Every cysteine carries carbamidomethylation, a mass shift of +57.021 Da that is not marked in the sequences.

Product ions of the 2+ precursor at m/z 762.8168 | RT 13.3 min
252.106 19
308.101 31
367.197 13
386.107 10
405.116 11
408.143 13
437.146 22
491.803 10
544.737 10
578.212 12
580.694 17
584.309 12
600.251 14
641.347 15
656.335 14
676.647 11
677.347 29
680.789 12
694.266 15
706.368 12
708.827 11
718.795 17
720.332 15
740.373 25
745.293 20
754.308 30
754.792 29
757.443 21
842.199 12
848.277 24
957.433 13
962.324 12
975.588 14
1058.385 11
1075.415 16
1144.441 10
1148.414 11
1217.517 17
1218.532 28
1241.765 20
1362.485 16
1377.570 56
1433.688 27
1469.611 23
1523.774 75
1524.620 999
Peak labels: 677.347: y6; 544.737: y9++ +NCH; 1217.517: y10 +E; 1377.570: y11 +C; 308.101: b2 +FC; 437.146: b3 +E; 848.277: b6 +NCH; 962.324: b7 +N; 1075.415: b8 +I; 600.251: y10-H2O++; 1058.385: b8-NH3; 1144.441: b9-H2O; 754.308: precursor-NH3++; 1524.620: precursor
Proposed peptides:
1. FCENCHNISDTK (99%)
Mods: only the fixed ones
Theoretical neutral mass: 1523.6133 Da
Mass error: +3.8 ppm
Bond coverage: 6 of 11
Protein match: Recombination protein RecR (recR, A5FN24)
Residues whose order the peaks leave open: N4-H6, S9-K12

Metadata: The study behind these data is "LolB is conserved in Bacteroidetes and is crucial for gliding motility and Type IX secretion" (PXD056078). The sample was obtained from Flavobacterium johnsoniae. Digestion protease: trypsin. The measurements were made on timsTOF Pro.